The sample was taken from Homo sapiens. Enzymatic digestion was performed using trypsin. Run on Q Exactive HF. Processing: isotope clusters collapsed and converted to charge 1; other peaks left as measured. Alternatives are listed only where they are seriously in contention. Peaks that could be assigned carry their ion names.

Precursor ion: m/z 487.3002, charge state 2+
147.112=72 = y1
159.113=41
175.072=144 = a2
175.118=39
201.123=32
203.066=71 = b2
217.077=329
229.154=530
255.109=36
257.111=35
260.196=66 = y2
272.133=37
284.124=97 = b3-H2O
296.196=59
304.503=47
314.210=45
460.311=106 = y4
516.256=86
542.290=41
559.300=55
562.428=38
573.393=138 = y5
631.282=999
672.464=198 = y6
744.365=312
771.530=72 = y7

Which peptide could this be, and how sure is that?
DSVVLSLLK
Confidence: 0.99
Other contenders: none found

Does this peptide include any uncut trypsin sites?
Missed sites: 0.

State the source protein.
Centromere/kinetochore protein zw10 homolog (ZW10, O43264), residues 102 to 110.

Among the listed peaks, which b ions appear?
b2.